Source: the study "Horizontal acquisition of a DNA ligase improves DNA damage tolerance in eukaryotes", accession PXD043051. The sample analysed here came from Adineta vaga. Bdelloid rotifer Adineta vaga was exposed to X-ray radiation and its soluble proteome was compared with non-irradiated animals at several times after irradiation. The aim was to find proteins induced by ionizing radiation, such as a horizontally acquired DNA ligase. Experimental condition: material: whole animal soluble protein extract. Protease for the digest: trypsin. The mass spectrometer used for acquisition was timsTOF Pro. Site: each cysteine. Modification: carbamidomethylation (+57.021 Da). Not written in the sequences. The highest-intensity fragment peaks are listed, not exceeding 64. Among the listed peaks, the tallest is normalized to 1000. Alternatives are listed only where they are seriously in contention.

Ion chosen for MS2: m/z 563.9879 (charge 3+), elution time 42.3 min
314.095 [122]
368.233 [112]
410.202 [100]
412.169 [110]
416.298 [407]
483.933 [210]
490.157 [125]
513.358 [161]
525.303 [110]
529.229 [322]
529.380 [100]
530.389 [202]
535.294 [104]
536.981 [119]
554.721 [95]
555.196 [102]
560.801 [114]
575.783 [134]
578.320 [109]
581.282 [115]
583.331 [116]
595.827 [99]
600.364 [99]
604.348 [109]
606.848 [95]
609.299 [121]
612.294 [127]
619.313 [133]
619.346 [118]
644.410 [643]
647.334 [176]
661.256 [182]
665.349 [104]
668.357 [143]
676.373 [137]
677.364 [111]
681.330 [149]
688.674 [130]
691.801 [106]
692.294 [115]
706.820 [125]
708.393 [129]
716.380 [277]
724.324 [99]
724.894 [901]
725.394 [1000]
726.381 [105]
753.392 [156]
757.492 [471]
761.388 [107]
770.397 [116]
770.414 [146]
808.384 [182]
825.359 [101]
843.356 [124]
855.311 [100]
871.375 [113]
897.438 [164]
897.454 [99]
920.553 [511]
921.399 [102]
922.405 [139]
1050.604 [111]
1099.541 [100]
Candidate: LKPNSTEYIDILKR - firm
PTMs: none
Elemental formula: C76H128N20O23
Share of listed intensity explained: 47%
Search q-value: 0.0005
Neutral mass: 1688.942 Da
Order taken from the database: L1-K2, S5-T6, L12-R14
Assignments: 416.298 [y3]; 525.303 [y8++]; 529.229 [internal PNSTE]; 529.380 [y4]; 581.282 [b10++]; 619.346 [y10++]; 644.410 [y5]; 676.373 [y11++]; 716.380 [y12-NH3++]; 724.894 [y12++]; 725.394 [y12++ iso1]; 753.392 [b7-NH3]; 757.492 [y6]; 770.397 [b7]; 920.553 [y7]